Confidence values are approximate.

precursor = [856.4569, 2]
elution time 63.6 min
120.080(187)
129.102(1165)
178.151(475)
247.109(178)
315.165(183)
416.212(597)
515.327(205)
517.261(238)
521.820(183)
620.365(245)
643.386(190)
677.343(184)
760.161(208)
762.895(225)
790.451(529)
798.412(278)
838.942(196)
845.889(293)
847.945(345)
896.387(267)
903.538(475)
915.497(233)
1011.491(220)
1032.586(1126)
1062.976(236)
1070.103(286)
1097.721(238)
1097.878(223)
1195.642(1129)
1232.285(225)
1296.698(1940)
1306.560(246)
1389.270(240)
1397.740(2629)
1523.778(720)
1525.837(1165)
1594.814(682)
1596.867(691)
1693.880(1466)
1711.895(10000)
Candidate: DAKTTYEIFQRGLAV
Posterior probability: 0.99
Next best: nothing close
Modifications: none
Formula: C77H122N20O24
Precursor error: +3.0 ppm
Explained intensity: 76%
Bond coverage: 13 of 14
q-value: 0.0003
From protein: Long-chain-fatty-acid--CoA ligase (ACSL5, A0AAA9U1A1)
Position in protein: 106-120
Species: Bos taurus
Explained peaks:
120.080(187) F immonium
129.102(1165) unknown
178.151(475) unknown
247.109(178) unknown
315.165(183) b3
416.212(597) b4
515.327(205) y5
517.261(238) b5
521.820(183) unknown
620.365(245) unknown
643.386(190) y6
677.343(184) b11^2
760.161(208) unknown
762.895(225) unknown
790.451(529) y7
798.412(278) unknown
838.942(196) unknown
845.889(293) unknown
847.945(345) precursor-NH3^2
896.387(267) unknown
903.538(475) y8
915.497(233) unknown
1011.491(220) unknown
1032.586(1126) y9
1062.976(236) unknown
1070.103(286) unknown
1097.721(238) unknown
1097.878(223) unknown
1195.642(1129) y10
1232.285(225) unknown
1296.698(1940) y11
1306.560(246) unknown
1389.270(240) unknown
1397.740(2629) y12
1523.778(720) b13
1525.837(1165) y13
1594.814(682) b14
1596.867(691) y14
1693.880(1466) unknown
1711.895(10000) precursor

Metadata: The sample comes from Bos taurus. Protease treatment was omitted before the peptides were measured.